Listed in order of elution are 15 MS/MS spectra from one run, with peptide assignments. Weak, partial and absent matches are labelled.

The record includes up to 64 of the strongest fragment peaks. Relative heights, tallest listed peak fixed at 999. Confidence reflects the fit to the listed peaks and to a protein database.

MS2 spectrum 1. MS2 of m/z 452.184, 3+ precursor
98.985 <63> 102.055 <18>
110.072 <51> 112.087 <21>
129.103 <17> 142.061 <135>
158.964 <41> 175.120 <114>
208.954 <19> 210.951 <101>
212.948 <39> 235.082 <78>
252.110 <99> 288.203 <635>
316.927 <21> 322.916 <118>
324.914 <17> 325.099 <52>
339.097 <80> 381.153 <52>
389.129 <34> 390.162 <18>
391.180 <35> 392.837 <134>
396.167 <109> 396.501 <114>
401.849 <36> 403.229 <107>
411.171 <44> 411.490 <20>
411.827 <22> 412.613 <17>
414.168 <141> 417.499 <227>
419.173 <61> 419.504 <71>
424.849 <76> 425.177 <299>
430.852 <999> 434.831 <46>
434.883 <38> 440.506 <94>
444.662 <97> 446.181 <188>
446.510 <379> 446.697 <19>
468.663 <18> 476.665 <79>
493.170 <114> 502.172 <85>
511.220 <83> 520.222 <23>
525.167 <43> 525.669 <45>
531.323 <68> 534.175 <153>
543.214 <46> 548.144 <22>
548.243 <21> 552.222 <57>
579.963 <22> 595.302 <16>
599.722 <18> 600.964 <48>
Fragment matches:
y1 +R	175.12
y2 +L	288.20
y3 +D	403.23
y4 +K	531.32
y8++	552.22
b2 +NH	252.11
b3 +E	381.15
b5++ +EE(+37.95)	339.10
b6++ +M(+15.99)	412.61
b7++ +K	476.67
b8++ +D	534.18
y6-H2O++	414.17
y8-CH4SO++	520.22
y8-H2O++	543.21
b2-NH3	235.08
b4-NH3	493.17
b8-H2O++	525.17
parent-CH4SO+++	430.85
parent-H2O+++	446.18
parent-NH3+++	446.51
immonium E	102.06
immonium H	110.07
immonium R-NH3	112.09
b8-H2O++ iso1	525.67
Possible sequences:
#1 NHEEEM(+15.99)KDLR with a calcium ion in place of two protons (+37.947 Da) (unlocalised) (0.90)
Protein: Keratin, type I cytoskeletal 10 (KRT10, P13645)
Observed mass: 1353.530 Da

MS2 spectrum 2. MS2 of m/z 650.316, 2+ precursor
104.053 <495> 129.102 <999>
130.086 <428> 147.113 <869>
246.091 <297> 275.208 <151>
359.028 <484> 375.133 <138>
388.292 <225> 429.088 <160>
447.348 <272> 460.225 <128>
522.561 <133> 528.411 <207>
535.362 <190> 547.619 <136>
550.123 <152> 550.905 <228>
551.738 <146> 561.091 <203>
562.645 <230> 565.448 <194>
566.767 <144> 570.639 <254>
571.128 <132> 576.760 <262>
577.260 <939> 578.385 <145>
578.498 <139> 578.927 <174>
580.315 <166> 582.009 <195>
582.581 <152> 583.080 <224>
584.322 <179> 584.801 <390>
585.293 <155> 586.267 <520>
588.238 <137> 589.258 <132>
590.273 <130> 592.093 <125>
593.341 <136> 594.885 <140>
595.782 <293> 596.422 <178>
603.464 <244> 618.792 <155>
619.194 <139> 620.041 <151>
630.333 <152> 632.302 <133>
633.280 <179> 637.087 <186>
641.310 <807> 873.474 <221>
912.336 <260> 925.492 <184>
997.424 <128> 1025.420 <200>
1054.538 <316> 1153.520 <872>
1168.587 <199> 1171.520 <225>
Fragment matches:
y1 +K	147.11
y2 +K	275.21
y3 +L	388.29
y7	925.49
y8 +E	1054.54
y9 +N	1168.59
y9++	584.80
b2 +MN	246.09
b3 +E	375.13
b7	912.34
b8 +L	1025.42
b9 +K	1153.52
b9++	577.26
y1-H2O	129.10
y1-NH3	130.09
a8	997.42
parent-H2O++	641.31
immonium M	104.05
Possible sequences:
#1 MNEEKEELKK with a sodium ion in place of a proton (+21.982 Da) (unlocalised) (0.90)
Protein: TNFAIP3-interacting protein 1 (TNIP1, Q15025)
Observed mass: 1298.617 Da

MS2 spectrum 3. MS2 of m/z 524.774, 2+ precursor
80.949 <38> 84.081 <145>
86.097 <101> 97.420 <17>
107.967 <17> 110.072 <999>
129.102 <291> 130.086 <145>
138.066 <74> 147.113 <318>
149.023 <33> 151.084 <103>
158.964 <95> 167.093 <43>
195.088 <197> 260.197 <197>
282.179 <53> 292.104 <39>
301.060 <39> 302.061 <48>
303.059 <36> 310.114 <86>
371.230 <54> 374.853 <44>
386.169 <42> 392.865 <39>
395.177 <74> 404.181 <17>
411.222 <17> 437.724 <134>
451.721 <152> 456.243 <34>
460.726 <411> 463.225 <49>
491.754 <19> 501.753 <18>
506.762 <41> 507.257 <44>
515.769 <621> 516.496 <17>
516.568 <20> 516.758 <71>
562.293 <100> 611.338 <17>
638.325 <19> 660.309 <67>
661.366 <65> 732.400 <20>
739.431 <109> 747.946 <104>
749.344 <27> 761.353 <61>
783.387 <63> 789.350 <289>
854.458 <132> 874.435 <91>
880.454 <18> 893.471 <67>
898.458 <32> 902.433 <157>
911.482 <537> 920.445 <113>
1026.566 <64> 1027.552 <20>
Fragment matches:
y1 +K	147.11
y2 +I	260.20
y3 +E(+21.98)	411.22
y6 +SLK	739.43
y7 +D	854.46
y8 +G	911.48
y8++	456.24
b2 +HG	195.09
b3 +D	310.11
b6 +SLK	638.33
b7 +E(+21.98)	789.35
b7++	395.18
b8 +I	902.43
b8++	451.72
y1-H2O	129.10
y1-NH3	130.09
y8-H2O	893.47
b3-H2O	292.10
b7-H2O++	386.17
a2	167.09
a7	761.35
a8	874.44
parent-H2O++	515.77
immonium K-NH3	84.08
immonium L/I	86.10
immonium H	110.07
Possible sequences:
#1 HGDSLKEIK, carrying a sodium ion in place of a proton (+21.982 Da) at an undetermined site (0.90)
Protein: Keratin, type II cytoskeletal 2 epidermal (KRT2, P35908)
Observed mass: 1047.533 Da

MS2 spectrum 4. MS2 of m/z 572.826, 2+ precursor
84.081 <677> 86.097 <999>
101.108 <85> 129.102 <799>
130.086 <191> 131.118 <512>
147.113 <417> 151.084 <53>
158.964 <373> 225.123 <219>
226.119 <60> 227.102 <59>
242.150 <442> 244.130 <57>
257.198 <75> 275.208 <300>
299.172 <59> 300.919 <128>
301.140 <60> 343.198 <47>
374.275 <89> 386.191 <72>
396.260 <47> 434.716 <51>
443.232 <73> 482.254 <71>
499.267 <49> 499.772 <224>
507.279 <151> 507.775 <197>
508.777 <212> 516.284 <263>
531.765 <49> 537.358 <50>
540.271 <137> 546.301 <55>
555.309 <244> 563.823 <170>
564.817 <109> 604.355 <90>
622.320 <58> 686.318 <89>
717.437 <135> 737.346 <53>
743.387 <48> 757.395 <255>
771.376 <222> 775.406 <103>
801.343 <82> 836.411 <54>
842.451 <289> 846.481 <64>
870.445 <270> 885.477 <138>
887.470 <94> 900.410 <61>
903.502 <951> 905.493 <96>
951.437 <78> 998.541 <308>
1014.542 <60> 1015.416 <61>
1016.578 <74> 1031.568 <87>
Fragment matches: nothing assigned
Possible sequences: no peptide assigned
Observed mass: 1143.637 Da

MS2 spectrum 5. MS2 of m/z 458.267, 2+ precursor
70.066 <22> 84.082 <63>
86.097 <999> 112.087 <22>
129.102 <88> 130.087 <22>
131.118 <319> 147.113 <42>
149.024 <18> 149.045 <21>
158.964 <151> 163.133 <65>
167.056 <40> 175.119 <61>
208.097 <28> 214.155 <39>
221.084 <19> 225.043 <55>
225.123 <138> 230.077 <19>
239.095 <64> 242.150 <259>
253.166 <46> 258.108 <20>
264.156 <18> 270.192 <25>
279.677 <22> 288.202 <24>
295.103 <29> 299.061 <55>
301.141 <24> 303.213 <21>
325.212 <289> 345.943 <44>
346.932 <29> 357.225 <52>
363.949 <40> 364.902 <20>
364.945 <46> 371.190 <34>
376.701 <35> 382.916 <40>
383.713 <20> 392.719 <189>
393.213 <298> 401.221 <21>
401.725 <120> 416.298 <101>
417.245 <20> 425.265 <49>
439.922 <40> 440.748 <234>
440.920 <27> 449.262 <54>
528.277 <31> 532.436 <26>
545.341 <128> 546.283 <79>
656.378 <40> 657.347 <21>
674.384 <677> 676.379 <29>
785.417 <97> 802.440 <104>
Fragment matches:
y1 +K	147.11
y2 +R	303.21
y3 +L	416.30
y4 +E	545.34
y5 +E	674.38
y6 +Q	802.44
y6++	401.73
b2 +LQ	242.15
b3 +E	371.19
y1-H2O	129.10
y1-NH3	130.09
y5-H2O	656.38
y6-NH3	785.42
y6-H2O++	392.72
y6-NH3++	393.21
b2-NH3	225.12
b6-NH3++	376.70
a2	214.16
parent-H2O++	449.26
internal QE	258.11
internal LR	270.19
internal EELR	528.28
immonium K-NH3	84.08
immonium L/I	86.10
immonium R-NH3	112.09
Possible sequences:
#1 LQEELRK (0.90)
Share of listed intensity explained: 62%
Observed mass: 914.519 Da

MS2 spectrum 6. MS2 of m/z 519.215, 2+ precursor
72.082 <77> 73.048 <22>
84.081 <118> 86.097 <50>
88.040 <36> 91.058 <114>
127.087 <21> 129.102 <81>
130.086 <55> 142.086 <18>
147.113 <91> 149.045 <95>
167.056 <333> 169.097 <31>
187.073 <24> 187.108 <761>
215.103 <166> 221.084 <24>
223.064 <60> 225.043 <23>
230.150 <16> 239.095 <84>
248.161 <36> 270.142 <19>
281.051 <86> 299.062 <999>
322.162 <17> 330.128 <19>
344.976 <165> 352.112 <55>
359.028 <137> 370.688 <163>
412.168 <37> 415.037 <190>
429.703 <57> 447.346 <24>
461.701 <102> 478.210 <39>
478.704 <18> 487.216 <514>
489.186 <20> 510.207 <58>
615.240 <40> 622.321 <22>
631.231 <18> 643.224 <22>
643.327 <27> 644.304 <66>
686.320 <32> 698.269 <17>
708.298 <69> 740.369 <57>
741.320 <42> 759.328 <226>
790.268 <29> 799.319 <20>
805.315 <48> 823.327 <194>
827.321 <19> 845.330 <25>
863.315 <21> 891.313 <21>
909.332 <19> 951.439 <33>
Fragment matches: nothing assigned
Possible sequences: not identified
Observed mass: 1036.415 Da

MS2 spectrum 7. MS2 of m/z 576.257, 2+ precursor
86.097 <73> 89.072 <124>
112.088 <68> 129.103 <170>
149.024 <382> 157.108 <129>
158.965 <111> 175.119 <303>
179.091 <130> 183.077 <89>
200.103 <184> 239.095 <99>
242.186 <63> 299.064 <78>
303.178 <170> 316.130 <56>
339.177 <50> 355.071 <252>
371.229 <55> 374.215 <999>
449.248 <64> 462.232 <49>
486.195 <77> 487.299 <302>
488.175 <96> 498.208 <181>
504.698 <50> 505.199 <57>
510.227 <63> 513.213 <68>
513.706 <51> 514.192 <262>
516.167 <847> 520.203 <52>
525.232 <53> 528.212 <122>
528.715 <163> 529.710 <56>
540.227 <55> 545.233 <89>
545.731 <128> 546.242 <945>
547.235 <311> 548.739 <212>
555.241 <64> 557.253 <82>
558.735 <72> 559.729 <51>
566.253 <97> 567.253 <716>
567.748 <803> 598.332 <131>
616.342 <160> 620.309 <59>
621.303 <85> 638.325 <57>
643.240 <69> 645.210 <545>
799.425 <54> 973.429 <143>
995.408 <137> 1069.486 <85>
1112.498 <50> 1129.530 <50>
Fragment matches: nothing assigned
Possible sequences: unidentified
Observed mass: 1150.499 Da

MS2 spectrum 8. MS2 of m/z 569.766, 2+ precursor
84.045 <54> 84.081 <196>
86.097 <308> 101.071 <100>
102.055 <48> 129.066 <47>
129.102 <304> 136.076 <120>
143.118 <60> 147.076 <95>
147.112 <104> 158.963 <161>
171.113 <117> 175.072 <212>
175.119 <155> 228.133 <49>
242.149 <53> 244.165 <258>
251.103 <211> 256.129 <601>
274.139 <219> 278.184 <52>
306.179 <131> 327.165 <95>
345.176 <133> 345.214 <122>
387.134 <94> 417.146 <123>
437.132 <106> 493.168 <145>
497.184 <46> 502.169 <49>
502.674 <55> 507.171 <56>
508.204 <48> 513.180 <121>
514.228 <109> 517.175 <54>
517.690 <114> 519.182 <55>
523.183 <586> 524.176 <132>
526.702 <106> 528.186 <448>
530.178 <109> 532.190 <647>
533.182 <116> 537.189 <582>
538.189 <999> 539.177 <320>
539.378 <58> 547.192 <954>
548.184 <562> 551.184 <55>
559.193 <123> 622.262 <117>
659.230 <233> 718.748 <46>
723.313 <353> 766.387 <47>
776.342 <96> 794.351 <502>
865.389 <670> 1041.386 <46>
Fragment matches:
y1 +K	147.11
y2 +P	244.17
y3 +T	345.21
y5 +C[+45.9877]Q	622.26
y6 +T	723.31
y7 +A	794.35
y8 +A	865.39
b2 +SS	175.07
b3 +V	274.14
b4 +A	345.18
y1-H2O	129.10
y7-H2O	776.34
b3-H2O	256.13
b4-H2O	327.17
a2	147.08
internal VAA	242.15
immonium Q-NH3	84.05
immonium K-NH3	84.08
immonium Q	101.07
Possible sequences:
#1 SSVAATC[+45.9877]QTPK (0.90)
Protein: Ribonuclease 7 (RNASE7, Q9H1E1)
Observed mass: 1137.517 Da

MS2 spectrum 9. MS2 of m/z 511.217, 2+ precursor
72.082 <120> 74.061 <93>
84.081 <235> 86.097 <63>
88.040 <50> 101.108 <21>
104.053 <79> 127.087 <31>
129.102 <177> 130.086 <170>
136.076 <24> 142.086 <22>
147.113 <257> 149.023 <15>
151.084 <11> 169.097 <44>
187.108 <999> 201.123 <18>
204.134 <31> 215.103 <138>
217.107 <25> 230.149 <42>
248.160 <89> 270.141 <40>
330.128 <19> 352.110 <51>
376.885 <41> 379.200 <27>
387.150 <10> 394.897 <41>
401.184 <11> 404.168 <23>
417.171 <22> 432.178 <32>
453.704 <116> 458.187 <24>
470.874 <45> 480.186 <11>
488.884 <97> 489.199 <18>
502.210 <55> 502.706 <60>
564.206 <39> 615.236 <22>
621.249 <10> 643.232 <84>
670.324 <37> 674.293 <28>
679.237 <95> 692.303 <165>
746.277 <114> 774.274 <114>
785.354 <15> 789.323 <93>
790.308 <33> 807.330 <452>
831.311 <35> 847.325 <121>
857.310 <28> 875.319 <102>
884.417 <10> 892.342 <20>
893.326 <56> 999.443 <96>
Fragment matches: nothing assigned
Possible sequences: not identified
Observed mass: 1020.419 Da

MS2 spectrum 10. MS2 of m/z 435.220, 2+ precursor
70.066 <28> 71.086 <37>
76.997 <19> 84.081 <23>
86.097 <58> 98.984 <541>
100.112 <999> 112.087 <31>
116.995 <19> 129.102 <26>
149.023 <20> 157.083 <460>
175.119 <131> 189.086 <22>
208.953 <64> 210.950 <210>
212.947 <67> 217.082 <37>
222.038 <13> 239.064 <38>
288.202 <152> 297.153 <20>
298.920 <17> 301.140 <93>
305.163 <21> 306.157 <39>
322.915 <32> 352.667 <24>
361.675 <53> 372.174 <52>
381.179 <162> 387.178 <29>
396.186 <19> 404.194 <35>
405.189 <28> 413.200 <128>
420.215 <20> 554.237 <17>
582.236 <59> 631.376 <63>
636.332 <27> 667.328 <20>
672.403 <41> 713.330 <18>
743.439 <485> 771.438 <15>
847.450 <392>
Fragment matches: nothing assigned
Possible sequences: unassigned
Observed mass: 868.425 Da

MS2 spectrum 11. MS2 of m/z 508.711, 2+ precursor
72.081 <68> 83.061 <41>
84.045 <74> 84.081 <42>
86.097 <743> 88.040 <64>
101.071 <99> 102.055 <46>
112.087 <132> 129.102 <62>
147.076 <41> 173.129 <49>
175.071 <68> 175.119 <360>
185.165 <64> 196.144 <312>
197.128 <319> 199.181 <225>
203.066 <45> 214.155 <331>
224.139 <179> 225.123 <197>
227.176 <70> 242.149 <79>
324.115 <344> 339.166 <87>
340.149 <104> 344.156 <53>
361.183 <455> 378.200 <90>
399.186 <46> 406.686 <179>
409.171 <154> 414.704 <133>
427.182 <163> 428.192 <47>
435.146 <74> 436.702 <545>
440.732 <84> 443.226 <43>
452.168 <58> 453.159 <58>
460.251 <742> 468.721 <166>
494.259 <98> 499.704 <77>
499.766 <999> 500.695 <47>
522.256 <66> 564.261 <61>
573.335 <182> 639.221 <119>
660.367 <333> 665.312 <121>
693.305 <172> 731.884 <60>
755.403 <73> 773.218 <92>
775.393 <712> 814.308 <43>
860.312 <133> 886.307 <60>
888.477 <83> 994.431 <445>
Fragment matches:
y1 +R	175.12
y2 +C[+45.9877]	324.12
y3 +E	453.16
y5 +GE	639.22
y7++ +LE[+21.9819]	452.17
b2 +LL	227.18
b3 +E[+21.9819]	378.20
b5 +GE	564.26
b6 +E	693.31
y3-H2O	435.15
y6-NH3	773.22
y7-NH3	886.31
a2	199.18
a6	665.31
parent-H2O++	499.70
immonium E-H2O	84.05
immonium L/I	86.10
immonium E	102.06
immonium R-NH3	112.09
Possible sequences:
#1 LLEGEEC(+45.99)R and a sodium ion in place of a proton (+21.982 Da), position not fixed by the fragments (0.40)
Observed mass: 1015.407 Da

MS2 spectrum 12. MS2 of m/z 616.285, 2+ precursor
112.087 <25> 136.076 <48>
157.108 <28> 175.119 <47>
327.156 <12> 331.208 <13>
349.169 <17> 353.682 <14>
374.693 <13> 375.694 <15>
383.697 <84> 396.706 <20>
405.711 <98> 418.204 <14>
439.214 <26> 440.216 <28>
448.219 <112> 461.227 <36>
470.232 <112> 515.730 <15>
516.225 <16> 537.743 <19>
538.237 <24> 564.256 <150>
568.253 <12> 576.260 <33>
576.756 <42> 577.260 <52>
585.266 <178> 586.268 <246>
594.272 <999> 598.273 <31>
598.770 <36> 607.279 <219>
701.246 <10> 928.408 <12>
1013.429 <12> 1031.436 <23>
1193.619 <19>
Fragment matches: nothing assigned
Possible sequences: unidentified
Observed mass: 1230.555 Da

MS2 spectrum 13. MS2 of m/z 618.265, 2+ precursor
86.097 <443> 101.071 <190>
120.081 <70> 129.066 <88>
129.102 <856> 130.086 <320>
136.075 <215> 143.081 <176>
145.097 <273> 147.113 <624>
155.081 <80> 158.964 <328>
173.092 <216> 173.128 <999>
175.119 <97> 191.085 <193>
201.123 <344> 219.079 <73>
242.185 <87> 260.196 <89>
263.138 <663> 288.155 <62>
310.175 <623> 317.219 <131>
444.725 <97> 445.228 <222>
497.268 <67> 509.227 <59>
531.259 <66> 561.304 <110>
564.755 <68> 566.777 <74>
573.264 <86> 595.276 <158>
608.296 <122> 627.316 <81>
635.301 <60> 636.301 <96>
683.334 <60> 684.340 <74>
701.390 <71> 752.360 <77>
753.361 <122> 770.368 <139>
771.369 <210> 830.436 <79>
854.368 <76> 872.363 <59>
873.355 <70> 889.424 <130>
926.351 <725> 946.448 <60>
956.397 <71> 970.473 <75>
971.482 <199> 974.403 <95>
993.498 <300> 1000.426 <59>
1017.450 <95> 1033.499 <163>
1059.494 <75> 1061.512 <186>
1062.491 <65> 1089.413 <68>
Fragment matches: nothing assigned
Possible sequences: unassigned
Observed mass: 1234.515 Da

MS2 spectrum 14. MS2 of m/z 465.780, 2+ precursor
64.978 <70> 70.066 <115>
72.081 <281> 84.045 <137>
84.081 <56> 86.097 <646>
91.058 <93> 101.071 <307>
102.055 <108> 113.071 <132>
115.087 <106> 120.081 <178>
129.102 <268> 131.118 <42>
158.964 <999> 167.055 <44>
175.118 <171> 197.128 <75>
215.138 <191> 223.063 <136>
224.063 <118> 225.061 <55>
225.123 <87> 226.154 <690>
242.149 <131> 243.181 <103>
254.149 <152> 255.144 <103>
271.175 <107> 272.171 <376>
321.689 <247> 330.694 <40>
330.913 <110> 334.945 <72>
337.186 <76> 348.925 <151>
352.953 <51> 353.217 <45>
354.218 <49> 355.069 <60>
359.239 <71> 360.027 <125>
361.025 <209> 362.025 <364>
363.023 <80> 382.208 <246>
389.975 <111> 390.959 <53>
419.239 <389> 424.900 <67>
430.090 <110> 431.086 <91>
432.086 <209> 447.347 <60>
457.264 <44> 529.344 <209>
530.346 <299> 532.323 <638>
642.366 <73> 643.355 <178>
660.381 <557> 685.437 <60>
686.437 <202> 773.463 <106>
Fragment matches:
y1 +R	175.12
y2 +P	272.17
y3 +F	419.24
y4 +L	532.32
y5 +Q	660.38
y5++	330.69
y6 +L	773.46
b2 +R(+0.98)L	271.18
y2-NH3	255.14
y5-NH3	643.36
b2-NH3	254.15
b3-NH3	382.21
a2	243.18
parent-NH3++	457.26
immonium P	70.07
immonium Q-NH3	84.05
immonium L/I	86.10
immonium Q	101.07
immonium F	120.08
Possible sequences:
#1 R(+0.98)LQLFPR (0.90)
Share of listed intensity explained: 40%
Protein: Keratinocyte proline-rich protein (KPRP, Q5T749)
Observed mass: 929.545 Da

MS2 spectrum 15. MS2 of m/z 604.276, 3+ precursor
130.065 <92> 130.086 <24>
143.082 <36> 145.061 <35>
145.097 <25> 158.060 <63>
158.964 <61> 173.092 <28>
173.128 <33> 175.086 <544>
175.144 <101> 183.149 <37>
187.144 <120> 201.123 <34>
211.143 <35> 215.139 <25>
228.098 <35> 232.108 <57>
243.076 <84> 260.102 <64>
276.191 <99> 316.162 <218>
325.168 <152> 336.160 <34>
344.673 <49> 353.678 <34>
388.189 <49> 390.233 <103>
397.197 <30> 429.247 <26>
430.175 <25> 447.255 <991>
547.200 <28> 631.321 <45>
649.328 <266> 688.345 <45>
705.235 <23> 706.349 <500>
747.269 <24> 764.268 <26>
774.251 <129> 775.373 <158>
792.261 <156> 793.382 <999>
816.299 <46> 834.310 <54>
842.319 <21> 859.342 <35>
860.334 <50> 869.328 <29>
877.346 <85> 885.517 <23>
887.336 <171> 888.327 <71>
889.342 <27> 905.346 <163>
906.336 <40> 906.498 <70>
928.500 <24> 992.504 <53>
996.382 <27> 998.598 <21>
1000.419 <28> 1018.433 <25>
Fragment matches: nothing assigned
Possible sequences: none found
Observed mass: 1809.806 Da

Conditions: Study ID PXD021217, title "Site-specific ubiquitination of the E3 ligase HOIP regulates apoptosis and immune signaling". Biological source: Homo sapiens. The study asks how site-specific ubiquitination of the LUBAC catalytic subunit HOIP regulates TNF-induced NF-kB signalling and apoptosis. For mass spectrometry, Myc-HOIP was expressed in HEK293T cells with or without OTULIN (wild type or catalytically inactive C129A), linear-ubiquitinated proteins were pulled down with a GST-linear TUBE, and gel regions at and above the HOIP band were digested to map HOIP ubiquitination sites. Linear TUBE pulldown from HEK293T lysates, SDS-PAGE with silver staining, HOIP band and above excised, in-gel trypsin digestion; nanoLC C18 1 h gradient on Q Exactive Plus, data-dependent top12 HCD. Conditions of this sample: strain: HEK293T; material: cells; extract: GST-linear TUBE pulldown, in-gel tryptic digest. Proteins were subjected to digestion with trypsin. Peptide fragmentation: HCD.